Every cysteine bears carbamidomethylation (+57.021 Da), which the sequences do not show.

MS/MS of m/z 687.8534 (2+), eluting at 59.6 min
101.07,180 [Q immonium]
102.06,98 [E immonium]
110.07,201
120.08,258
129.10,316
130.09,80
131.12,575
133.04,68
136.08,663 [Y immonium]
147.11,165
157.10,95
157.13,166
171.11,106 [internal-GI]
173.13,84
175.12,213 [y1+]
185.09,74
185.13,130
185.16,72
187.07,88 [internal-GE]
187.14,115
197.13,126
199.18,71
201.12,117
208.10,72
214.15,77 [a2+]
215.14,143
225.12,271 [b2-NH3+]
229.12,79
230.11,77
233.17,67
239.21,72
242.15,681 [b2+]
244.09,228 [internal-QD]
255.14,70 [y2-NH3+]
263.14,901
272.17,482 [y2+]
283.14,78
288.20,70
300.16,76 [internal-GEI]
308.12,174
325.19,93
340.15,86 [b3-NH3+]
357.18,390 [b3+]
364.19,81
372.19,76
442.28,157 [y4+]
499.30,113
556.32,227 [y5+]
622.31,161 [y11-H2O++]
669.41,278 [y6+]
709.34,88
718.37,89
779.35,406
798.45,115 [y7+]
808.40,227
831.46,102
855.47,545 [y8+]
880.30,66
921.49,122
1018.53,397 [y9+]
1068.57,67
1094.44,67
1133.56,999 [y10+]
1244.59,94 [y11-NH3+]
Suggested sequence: LQDYGEINGIPR (very high, 99%)
Modified residues: none
Theoretical neutral mass: 1373.6939 Da
Precursor error: -1.2 ppm
Intensity explained: 53%
Protein match: Hybrid cluster protein (GL50803_003042, A8BLL4)
Protein positions: 468-479
Measured neutral mass: 1373.692 Da
Stretches of unproven order: L1-Q2, G9-I10

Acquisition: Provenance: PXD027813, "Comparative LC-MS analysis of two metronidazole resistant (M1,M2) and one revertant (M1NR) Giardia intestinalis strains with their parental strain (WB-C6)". Source species: Giardia lamblia ATCC 50803. Experimental condition: material: trophozoite cells; medium: TYI-S-33; strain: WB-C6; genotype: parental, metronidazole sensitive. Protein digestion was performed with trypsin. Run on Q Exactive Plus, fragmented with HCD.